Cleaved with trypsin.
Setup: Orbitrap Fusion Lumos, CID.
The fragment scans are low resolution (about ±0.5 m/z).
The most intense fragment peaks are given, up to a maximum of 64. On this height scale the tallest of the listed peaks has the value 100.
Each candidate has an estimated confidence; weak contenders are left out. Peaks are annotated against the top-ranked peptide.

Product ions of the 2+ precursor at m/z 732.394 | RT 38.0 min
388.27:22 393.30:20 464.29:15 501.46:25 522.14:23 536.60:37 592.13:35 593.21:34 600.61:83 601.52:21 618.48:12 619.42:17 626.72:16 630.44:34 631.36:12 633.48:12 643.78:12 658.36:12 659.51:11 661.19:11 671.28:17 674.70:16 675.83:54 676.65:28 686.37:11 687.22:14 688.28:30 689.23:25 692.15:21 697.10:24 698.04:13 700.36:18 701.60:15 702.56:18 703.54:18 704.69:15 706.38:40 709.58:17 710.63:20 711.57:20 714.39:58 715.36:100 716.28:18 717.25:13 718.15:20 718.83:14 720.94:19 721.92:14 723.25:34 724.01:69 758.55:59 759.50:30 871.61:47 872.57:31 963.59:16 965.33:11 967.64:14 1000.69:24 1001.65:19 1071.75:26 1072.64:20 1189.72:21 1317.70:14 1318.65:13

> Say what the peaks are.
388.27 [y3 +LQK], 501.46 [y4 +L], 630.44 [y5 +E], 758.55 [y6 +K], 871.61 [y7 +L], 1000.69 [y8 +E], 1071.75 [y9 +A], 536.60 [y9^2], 600.61 [y10^2 +Q], 675.83 [y11^2 +C[Trioxidation]], 393.30 [b3 +LC[Trioxidation]Q], 464.29 [b4 +A], 706.38 [b6 +EL], 963.59 [b8 +KE], 1189.72 [b10 +LL], 1317.70 [b11 +Q], 723.25 [prec-H2O^2], 631.36 [y5+i], 759.50 [y6+i], 872.57 [y7+i], 1001.65 [y8+i], 1072.64 [y9+i], 1318.65 [b11+i]

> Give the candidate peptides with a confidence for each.
- LC[Trioxidation]QAELKELLQK [90%]